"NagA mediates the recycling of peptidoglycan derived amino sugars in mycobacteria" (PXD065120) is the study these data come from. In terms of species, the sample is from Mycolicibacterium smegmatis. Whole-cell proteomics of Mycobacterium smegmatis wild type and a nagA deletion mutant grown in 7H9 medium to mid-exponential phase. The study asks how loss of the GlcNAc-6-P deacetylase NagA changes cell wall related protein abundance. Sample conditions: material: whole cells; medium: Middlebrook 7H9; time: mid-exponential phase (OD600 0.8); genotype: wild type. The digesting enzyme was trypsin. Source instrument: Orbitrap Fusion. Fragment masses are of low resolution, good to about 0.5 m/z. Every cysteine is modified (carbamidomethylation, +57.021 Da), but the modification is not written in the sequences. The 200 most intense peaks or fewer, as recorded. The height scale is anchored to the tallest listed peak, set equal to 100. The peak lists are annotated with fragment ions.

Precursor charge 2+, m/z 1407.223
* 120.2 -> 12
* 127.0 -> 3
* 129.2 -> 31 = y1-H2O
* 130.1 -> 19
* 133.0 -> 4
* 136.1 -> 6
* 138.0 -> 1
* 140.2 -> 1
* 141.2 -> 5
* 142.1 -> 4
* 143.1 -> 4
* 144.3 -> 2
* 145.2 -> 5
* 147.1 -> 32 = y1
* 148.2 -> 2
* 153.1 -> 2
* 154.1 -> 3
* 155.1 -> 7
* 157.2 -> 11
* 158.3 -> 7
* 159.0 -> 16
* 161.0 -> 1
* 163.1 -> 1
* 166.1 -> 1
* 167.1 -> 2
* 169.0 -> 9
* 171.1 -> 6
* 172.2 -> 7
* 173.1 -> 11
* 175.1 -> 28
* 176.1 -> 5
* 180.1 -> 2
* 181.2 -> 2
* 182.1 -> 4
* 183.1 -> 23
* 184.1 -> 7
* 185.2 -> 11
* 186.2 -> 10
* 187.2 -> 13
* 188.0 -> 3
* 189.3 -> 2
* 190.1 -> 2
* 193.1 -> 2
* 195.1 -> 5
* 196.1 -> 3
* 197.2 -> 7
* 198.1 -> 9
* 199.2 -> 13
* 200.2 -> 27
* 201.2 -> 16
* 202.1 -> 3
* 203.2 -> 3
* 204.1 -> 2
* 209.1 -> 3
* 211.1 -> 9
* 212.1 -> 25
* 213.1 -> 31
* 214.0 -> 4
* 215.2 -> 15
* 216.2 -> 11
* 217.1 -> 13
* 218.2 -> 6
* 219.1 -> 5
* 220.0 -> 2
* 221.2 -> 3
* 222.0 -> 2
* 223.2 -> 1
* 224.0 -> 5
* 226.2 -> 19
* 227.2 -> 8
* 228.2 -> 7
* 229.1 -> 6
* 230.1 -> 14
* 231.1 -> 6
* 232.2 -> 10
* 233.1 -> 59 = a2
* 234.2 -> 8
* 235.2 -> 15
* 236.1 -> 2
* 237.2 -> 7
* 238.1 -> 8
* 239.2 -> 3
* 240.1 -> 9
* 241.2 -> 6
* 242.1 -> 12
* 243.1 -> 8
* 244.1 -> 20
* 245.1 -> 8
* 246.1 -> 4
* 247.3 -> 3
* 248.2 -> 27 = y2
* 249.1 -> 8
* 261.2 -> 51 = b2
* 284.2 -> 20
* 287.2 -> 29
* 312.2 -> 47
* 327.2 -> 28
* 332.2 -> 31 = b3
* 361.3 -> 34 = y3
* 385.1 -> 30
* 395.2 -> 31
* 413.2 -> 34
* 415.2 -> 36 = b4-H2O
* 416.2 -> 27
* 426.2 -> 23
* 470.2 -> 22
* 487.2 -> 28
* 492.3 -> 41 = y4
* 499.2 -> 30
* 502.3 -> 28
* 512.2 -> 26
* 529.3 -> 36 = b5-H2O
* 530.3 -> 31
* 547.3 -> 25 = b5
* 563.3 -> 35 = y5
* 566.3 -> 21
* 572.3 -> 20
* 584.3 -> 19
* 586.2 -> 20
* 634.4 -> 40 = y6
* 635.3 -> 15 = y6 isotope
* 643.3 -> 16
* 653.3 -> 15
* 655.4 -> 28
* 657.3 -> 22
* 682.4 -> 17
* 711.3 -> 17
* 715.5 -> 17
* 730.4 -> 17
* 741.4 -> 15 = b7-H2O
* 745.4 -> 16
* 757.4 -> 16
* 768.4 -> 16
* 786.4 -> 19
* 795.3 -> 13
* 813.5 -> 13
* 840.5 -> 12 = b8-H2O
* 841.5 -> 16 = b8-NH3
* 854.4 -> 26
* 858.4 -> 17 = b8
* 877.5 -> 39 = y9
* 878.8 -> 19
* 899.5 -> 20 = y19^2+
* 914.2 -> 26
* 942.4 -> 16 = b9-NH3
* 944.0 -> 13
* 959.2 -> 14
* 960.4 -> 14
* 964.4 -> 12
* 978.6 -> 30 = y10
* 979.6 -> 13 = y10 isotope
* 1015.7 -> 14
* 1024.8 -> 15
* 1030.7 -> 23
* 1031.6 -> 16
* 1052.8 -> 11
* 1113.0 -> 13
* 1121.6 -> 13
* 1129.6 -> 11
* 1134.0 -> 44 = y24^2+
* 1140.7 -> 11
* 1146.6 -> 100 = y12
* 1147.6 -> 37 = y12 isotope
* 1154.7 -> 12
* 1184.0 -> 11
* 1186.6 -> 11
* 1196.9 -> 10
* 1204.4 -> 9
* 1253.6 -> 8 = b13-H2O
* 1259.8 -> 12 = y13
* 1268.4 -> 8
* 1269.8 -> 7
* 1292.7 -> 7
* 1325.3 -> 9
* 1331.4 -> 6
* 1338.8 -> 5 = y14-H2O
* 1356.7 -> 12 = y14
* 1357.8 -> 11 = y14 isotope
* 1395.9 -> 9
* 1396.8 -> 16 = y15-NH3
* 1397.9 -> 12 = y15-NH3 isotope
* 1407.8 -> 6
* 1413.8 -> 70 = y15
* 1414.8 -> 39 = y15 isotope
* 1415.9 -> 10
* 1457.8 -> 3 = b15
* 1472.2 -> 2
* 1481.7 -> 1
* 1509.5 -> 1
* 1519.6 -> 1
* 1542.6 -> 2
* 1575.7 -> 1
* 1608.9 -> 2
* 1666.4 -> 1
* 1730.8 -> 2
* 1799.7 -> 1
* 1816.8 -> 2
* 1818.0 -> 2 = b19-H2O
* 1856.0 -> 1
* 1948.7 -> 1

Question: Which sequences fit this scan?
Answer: FIATNPDVTGPSAEGPLPATGSVAAMITK
How sure: almost certain
Not ruled out: none

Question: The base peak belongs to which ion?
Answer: m/z 1146.6 corresponds to y12, i.e. the last 12 residues (PATGSVAAMITK), charge 1+.

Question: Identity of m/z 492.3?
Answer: That's y4 at m/z 492.3, in other words the last 4 residues (MITK), charge 1+.

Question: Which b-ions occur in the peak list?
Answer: b2, b3, b5, b8 and b15.

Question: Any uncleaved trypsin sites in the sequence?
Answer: It has none.